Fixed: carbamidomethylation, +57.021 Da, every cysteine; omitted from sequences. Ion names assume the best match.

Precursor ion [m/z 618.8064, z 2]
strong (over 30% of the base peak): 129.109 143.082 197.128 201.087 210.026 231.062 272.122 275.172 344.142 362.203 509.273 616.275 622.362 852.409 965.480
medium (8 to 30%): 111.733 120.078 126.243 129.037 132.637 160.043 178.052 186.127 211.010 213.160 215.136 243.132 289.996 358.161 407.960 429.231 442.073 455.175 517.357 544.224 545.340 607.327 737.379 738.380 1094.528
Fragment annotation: 275.172 (y3 +AGK); 362.203 (y4 +S); 509.273 (y5 +F); 622.362 (y6 +I); 737.379 (y7 +D); 852.409 (y8 +D); 965.480 (y9 +I); 1094.528 (y10 +E); 143.082 (b2 +AA); 272.122 (b3 +E); 201.087 (internal AE); 231.062 (internal DD); 243.132 (internal EI); 358.161 (internal EID); 120.078 (imm F)
Proposed sequence: AAEIDDIFSAGK (prob. 99%)
Precursor error: -4.1 ppm | Share of listed intensity explained: 53% | Cleavages seen: 8 of 11 | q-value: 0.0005 | Protein match: DUF1764-domain-containing protein (CHLRE_09g395325v5, A8J0C9) | Protein positions: 77-88 | Species: Chlamydomonas reinhardtii | Precursor neutral mass: 1235.598 Da | Order not fixed by the main ion series: A10-K12

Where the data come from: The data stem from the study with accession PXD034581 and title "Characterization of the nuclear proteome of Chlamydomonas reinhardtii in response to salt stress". The sample was taken from Chlamydomonas reinhardtii. The study examines how the green alga Chlamydomonas reinhardtii adapts to moderate salt stress, which raises neutral lipid content without slowing growth. Exponential-phase cultures were given 0.1 M NaCl or plain TAP medium for 24 hours, and the nuclear proteome was compared in three biological replicates per condition. Proteins were proteolysed with trypsin. Note that the instrument was maXis.